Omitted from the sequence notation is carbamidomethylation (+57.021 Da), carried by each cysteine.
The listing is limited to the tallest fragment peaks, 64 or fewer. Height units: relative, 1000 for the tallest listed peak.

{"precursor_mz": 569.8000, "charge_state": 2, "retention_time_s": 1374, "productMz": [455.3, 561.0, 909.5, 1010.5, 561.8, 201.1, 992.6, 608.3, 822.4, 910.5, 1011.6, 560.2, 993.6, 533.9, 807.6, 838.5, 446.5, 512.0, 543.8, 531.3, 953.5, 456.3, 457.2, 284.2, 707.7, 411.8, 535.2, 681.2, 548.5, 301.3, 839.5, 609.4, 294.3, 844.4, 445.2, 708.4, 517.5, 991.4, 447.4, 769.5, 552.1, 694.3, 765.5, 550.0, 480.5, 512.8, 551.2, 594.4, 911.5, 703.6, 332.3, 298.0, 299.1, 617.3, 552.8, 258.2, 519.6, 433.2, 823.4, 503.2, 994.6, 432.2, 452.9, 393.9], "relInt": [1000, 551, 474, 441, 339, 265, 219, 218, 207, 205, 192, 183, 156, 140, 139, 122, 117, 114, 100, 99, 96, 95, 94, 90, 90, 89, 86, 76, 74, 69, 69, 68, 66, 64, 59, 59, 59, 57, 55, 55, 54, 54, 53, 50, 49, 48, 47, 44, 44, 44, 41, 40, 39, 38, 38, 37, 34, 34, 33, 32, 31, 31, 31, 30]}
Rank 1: KGDMVYLGQK
Estimated probability: 99%
PTMs: none; Formula: C50H83N13O15S; Calculated monoisotopic mass: 1137.5852 Da; Precursor mass error: +0.2 ppm; Cleavages seen: 8 of 9
Fragment annotation: 258.2 y2-NH3, 284.2 b3-NH3, 301.3 b3, 332.3 y3, 432.2 b4, 445.2 y4, 531.3 b5, 561.0 prec-H2O++, 561.8 prec-NH3++, 608.3 y5, 609.4 y5 isotope, 694.3 b6, 838.5 y7, 839.5 y7 isotope, 953.5 y8, 992.6 b9, 993.6 b9 isotope, 1010.5 y9, 1011.6 y9 isotope

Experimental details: The sample derives from Eubacterium limosum. Sample conditions: strain: ATCC 8486; genome: CP019962.1; material: cells; treatment: gamma-butyrobetaine as growth substrate; dose: 50 mM; medium: defined anaerobic low salt medium. Digestion: trypsin. Measured on Orbitrap Fusion. Fragment tolerance: 0.5 m/z.